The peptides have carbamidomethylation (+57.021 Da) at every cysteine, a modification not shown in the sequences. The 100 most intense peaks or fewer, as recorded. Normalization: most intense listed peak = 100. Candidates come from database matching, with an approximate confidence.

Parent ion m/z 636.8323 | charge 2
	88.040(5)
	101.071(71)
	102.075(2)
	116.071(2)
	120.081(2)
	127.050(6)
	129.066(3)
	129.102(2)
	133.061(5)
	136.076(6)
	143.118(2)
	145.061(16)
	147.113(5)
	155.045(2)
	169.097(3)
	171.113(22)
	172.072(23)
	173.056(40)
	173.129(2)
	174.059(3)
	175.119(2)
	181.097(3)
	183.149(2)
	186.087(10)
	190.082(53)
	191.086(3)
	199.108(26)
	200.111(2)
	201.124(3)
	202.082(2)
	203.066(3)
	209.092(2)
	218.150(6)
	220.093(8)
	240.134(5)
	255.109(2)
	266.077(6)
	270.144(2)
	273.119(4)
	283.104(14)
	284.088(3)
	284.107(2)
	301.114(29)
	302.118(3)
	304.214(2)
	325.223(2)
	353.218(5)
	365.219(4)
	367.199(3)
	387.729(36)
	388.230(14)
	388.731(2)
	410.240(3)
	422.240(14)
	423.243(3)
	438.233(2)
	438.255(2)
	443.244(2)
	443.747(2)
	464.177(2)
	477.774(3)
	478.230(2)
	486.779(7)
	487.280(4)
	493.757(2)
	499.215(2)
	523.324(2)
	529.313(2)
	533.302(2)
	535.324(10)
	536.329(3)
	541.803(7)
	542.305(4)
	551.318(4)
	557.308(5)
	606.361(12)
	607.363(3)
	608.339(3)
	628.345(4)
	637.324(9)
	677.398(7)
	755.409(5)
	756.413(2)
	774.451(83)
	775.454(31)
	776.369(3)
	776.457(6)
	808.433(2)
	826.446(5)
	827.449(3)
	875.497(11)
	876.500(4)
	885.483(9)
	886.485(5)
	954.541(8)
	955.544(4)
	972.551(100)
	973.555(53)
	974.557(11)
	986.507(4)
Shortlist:
1. DGQPTPAALGFAK (99%)
Modified residues: none
Chemical formula: C57H89N15O18
Theoretical neutral mass: 1271.6510 Da
Bond coverage: 11 of 12
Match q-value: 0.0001
Source protein: Glycine--tRNA ligase beta subunit (glyS, Q55690)
Location: 83-95
Order not shown by the fragments: D1-G2
Interpreted peaks:
| m/z | ion |
|---|---|
| 88.040 | a1 |
| 101.071 | immonium Q |
| 102.075 | immonium Q M+1 |
| 120.081 | immonium F |
| 129.102 | y1-H2O |
| 143.118 | internal-LG-CO |
| 145.061 | a2 |
| 147.113 | y1 |
| 155.045 | b2-H2O |
| 169.097 | internal-PA |
| 171.113 | internal-LG |
| 173.056 | b2 |
| 174.059 | b2 M+1 |
| 181.097 | internal-PT-H2O |
| 186.087 | internal-GQ |
| 199.108 | internal-PT |
| 200.111 | internal-PT M+1 |
| 201.124 | y2-NH3 |
| 218.150 | y2 |
| 240.134 | internal-PAA |
| 270.144 | internal-TPA |
| 273.119 | a3 |
| 283.104 | b3-H2O |
| 284.088 | b3-NH3 |
| 284.107 | b3-H2O M+1 |
| 301.114 | b3 |
| 302.118 | b3 M+1 |
| 353.218 | internal-PAAL |
| 365.219 | y3 |
| 367.199 | internal-PTPA |
| 387.729 | y8^2+ |
| 388.230 | y8^2+ M+1 |
| 388.731 | y8^2+ M+2 |
| 410.240 | internal-PAALG |
| 422.240 | y4 |
| 423.243 | y4 M+1 |
| 438.233 | internal-PTPAA |
| 438.255 | y9^2+ |
| 477.774 | y10-H2O^2+ |
| 486.779 | y10^2+ |
| 487.280 | y10^2+ M+1 |
| 499.215 | b5 |
| 535.324 | y5 |
| 536.329 | y5 M+1 |
| 541.803 | y11-H2O^2+ |
| 542.305 | y11-H2O^2+ M+1 |
| 551.318 | internal-PTPAAL |
| 557.308 | internal-PAALGF |
| 606.361 | y6 |
| 607.363 | y6 M+1 |
| 677.398 | y7 |
| 774.451 | y8 |
| 775.454 | y8 M+1 |
| 776.457 | y8 M+2 |
| 875.497 | y9 |
| 876.500 | y9 M+1 |
| 954.541 | y10-H2O |
| 955.544 | y10-H2O M+1 |
| 972.551 | y10 |
| 973.555 | y10 M+1 |
| 974.557 | y10 M+2 |

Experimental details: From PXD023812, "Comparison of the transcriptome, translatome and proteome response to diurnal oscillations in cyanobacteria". Material from Synechocystis sp. PCC 6803 substr. GT-I was analysed. Proteins were proteolysed with trypsin. Spectra were acquired by HCD fragmentation; the instrument was Q Exactive HF.